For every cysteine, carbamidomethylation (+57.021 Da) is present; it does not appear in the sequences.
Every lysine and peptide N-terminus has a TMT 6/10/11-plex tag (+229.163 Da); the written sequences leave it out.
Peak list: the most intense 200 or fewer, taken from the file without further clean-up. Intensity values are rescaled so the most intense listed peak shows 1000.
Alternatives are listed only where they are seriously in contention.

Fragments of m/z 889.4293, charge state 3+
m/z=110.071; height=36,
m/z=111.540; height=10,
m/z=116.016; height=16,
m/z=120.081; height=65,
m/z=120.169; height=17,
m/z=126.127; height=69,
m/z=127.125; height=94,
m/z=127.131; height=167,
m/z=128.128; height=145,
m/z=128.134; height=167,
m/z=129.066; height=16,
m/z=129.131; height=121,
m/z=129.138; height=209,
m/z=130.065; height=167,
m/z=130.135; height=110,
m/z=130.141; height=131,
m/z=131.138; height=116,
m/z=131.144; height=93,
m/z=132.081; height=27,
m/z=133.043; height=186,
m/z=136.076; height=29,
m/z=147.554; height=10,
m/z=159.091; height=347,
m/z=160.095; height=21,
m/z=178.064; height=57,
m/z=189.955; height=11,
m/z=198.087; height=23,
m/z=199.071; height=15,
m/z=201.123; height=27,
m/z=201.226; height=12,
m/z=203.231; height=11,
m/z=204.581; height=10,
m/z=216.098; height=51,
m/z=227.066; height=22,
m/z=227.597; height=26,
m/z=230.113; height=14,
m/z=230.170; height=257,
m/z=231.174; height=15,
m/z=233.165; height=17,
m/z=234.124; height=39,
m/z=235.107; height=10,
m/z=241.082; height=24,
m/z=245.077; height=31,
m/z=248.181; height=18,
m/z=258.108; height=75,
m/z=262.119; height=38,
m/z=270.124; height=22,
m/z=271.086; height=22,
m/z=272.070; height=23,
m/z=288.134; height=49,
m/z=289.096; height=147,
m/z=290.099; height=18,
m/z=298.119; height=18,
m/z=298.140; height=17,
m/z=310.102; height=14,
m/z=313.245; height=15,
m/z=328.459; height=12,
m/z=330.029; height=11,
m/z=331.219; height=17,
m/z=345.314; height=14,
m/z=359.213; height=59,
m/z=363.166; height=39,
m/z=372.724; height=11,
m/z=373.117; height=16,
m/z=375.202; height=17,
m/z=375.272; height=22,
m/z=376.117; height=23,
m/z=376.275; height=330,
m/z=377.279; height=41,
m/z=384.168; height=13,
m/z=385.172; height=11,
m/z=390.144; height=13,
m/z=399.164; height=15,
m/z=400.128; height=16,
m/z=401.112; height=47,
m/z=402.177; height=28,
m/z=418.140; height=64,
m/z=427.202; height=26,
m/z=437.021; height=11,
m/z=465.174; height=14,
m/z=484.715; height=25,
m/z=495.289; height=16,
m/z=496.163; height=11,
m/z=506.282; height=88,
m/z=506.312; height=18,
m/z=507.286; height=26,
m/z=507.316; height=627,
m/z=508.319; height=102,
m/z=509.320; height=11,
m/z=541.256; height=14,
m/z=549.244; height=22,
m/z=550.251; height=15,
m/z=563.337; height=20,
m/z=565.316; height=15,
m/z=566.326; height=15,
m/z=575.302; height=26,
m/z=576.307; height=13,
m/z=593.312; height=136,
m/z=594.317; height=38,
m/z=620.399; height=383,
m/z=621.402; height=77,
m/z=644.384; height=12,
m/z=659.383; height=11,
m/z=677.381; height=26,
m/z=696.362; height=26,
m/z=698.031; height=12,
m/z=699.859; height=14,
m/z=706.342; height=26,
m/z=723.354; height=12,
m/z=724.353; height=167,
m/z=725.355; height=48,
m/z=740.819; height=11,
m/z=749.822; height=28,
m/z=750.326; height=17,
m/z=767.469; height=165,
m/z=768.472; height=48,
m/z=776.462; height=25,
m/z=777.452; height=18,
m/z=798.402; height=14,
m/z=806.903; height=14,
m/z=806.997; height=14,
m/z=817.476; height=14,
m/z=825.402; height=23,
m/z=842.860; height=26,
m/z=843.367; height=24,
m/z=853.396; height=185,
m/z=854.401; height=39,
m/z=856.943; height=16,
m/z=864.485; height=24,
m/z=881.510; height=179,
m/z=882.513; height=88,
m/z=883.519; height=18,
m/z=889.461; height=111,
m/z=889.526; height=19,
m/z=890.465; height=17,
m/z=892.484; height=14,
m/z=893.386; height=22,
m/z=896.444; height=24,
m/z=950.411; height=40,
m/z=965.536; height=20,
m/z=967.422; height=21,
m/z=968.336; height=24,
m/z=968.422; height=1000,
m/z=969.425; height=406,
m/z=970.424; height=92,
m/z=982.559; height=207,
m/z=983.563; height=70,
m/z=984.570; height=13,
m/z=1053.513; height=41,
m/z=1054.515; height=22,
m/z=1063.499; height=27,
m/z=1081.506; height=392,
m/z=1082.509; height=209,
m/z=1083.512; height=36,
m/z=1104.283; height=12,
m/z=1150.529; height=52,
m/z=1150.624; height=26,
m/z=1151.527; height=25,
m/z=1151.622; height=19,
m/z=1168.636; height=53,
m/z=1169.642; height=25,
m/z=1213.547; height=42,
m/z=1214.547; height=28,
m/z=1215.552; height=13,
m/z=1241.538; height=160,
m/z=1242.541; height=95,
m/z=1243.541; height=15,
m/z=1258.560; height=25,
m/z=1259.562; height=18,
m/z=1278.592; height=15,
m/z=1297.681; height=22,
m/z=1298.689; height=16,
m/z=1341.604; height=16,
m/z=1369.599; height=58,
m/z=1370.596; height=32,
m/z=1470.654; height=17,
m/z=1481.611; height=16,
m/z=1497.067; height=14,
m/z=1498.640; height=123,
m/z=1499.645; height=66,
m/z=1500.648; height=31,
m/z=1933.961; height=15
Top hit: EFSMEDICQEWTNFIMK
Probability correct: 0.99
PTMs: only the fixed ones; Chemical formula: C113[13C]8H182N24[15N]2O35S3; Monoisotopic mass: 2665.2632 Da; Precursor error: +1.1 ppm; Backbone bonds with an ion: 16 of 16; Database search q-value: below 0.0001; Source protein: Alpha-tocopherol transfer protein (Ttpa, Q8BWP5); Order taken from the database: none
Fragment matches:
y1+	376.275
y2+	507.316
y3+	620.399
y4+	767.469
y5+	881.510
y6+	982.559
y7+	1168.636
y8+	1297.681
b1+	359.213
b2+	506.282
b3+	593.312
b4+	724.353
b5+	853.396
b6+	968.422
b7+	1081.506
b8+	1241.538
b9+	1369.599
b10+	1498.640
y5-NH3+	864.485
y6-NH3+	965.536
y7-H2O+	1150.624
b3-H2O+	575.302
b4-H2O+	706.342
b6-H2O+	950.411
b7-H2O+	1063.499
b10-NH3+	1481.611
a1+	331.219
a3+	565.316
a4+	696.362
a5+	825.402
a7+	1053.513
a8+	1213.547
a9+	1341.604
TN-H2O internal	198.087
TN internal	216.098
ED-H2O internal	227.066
QE-CO internal	230.113
NF-CO internal	234.124
FS internal	235.107
ED internal	245.077
QE internal	258.108
NF internal	262.119
WT-H2O internal	270.124
WT internal	288.134
CQ internal	289.096
TNF internal	363.166
NFI internal	375.202
MED internal	376.117
CQE-H2O internal	400.128
ICQ internal	402.177
CQE internal	418.140
WTNF internal	549.244
immonium F	120.081
immonium C(cam)	133.043
immonium W	159.091
whole tag	230.170
reporter ion	126.127
reporter ion	127.125
reporter ion	127.131
reporter ion	128.128
reporter ion	128.134
reporter ion	129.131
reporter ion	129.138
reporter ion	130.135
reporter ion	130.141
reporter ion	131.138
reporter ion	131.144
immonium W isotope	160.095
whole tag isotope	231.174
CQ internal isotope	290.099
y1+ isotope	377.279
b2+ isotope	507.286
y2+ isotope	508.319
y2+ 2nd isotope	509.320
WTNF internal isotope	550.251
b3-H2O+ isotope	576.307
b3+ isotope	594.317
y3+ isotope	621.402
b4+ isotope	725.355
y4+ isotope	768.472
b5+ isotope	854.401
y5+ isotope	882.513
y5+ 2nd isotope	883.519
b6+ isotope	969.425
b6+ 2nd isotope	970.424
y6+ isotope	983.563
y6+ 2nd isotope	984.570
a7+ isotope	1054.515
b7+ isotope	1082.509
b7+ 2nd isotope	1083.512
y7-H2O+ isotope	1151.622
y7+ isotope	1169.642
a8+ isotope	1214.547
a8+ 2nd isotope	1215.552
b8+ isotope	1242.541
b8+ 2nd isotope	1243.541
y8+ isotope	1298.689
b9+ isotope	1370.596
b10+ isotope	1499.645
b10+ 2nd isotope	1500.648

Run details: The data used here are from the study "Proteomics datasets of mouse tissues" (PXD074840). The sample material stems from Mus musculus. The sample: strain: C57BL/6N; sex: male and female mixed in TMT set. Cleaved with trypsin. These are HCD spectra acquired on Orbitrap Exploris 240.